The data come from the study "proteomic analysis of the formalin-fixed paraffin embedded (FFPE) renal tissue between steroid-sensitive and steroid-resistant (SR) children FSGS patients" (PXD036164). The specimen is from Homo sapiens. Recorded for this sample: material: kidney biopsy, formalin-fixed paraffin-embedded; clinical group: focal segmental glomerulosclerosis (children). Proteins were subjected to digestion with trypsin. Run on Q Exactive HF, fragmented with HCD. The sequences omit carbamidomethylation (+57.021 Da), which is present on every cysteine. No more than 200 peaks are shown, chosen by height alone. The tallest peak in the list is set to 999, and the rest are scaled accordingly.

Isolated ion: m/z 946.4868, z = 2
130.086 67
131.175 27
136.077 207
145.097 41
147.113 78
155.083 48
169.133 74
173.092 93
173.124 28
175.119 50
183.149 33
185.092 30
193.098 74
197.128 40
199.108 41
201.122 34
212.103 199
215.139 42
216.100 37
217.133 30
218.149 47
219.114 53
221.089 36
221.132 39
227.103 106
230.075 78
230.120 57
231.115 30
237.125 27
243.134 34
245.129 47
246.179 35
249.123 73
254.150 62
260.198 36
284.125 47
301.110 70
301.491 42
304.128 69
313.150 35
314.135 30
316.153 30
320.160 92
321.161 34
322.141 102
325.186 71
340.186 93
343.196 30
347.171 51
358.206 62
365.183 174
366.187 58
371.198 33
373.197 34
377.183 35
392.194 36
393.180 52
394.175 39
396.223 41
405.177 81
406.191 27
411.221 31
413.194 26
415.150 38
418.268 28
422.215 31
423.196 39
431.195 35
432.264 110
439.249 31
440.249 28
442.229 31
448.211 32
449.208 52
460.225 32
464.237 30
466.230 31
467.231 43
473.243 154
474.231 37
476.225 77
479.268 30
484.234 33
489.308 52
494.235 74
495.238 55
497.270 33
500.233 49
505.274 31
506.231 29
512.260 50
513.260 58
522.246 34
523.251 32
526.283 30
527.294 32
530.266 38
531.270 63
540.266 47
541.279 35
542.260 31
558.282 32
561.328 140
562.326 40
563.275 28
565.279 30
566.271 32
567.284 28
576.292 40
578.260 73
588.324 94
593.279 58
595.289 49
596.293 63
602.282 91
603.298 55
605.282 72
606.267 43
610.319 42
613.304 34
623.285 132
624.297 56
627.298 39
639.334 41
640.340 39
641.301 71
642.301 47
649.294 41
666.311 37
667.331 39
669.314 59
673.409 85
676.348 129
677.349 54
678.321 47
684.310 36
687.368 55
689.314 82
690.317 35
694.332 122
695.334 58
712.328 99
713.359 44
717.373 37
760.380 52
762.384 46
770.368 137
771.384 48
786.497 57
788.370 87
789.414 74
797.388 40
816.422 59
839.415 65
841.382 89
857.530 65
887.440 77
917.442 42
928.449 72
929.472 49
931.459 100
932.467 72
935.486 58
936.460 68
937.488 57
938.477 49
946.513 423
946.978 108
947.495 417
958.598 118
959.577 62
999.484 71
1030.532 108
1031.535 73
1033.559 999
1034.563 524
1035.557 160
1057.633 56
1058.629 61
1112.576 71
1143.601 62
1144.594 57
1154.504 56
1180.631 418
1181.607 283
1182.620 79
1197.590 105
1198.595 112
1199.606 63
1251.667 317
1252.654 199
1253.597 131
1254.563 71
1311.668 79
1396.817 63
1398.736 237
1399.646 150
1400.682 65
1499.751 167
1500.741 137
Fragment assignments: 130.086 y1-NH3 | 136.077 imm(Y) | 145.097 a2 | 147.113 y1 | 155.083 b2-H2O | 173.092 b2 | 212.103 b3-H2O | 246.179 y2 | 304.128 int. TGY-H2O | 316.153 int. ESV | 320.160 int. TFA | 321.161 int. TFA 13C | 322.141 int. TGY | 365.183 a4 | 366.187 a4 13C | 393.180 b4 | 466.230 a5 | 467.231 int. TFAF | 473.243 int. PFLD | 476.225 b5-H2O | 494.235 b5 | 561.328 y5 | 602.282 int. PFLDE | 613.304 a6 | 623.285 b6-H2O | 641.301 b6 | 642.301 b6 13C | 676.348 y6 | 677.349 y6 13C | 689.314 int. PFLDES | 690.317 int. PFLDES 13C | 694.332 b7-H2O | 695.334 b7-H2O 13C | 712.328 b7 | 841.382 b8-H2O | 937.488 precursor-H2O++ | 1033.559 y9 | 1034.563 y9 13C | 1180.631 y10 | 1198.595 b11-H2O | 1199.606 b11-H2O 13C | 1251.667 y11 | 1398.736 y12 | 1499.751 y13
Top hit: ATGYTFAFPFLDESVVK [0.99]
Molecular formula: C91H130N18O26
Calculated monoisotopic mass: 1890.9404 Da
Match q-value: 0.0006
Protein: Flavin-containing monooxygenase 1 (FMO1, Q01740)
Position in protein: 328-344